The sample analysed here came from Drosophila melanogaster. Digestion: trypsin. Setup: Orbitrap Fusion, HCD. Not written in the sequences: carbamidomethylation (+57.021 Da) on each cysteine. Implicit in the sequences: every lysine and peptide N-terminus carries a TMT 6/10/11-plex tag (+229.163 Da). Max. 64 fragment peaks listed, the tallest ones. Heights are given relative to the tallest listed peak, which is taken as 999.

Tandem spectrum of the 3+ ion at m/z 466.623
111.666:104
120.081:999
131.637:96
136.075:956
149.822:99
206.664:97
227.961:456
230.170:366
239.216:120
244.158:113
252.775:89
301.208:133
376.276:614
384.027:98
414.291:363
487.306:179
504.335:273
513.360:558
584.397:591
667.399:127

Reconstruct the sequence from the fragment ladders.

In neutral form, the 3+ precursor at m/z 466.623 has a mass of 1396.847 Da.

y ions in order from the C-terminus, measured from water plus a proton (19.018):
y1 376.276: +357.258 = K(+229.16)
y2 504.335: +128.059 = Q
y3 667.399: +163.064 = Y
Difference between MH+ and the last y ion: 730.46 = an unresolved gap

The b series is read from the N-terminus and starts from a proton (1.007):
b1 301.208: +300.201 = A with the terminal +229.16
b2 414.291: +113.083 = L/I
b3 513.360: +99.069 = V
b4 584.397: +71.037 = A

From b 584.397, y 667.399 and the neutral mass: 147.07 = F

So the match is ALVAFYQK, and its mass works out to 1396.848 Da. Note that the steps do not separate L from I.

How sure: 99%
Peak identities: 376.276 -> y1 +K | 504.335 -> y2 +Q | 667.399 -> y3 +Y | 301.208 -> b1 +A | 414.291 -> b2 +L | 513.360 -> b3 +V | 584.397 -> b4 +A | 487.306 -> y2-NH3 | 244.158 -> y2-NH3++ | 120.081 -> imm. F | 136.075 -> imm. Y | 230.170 -> whole tag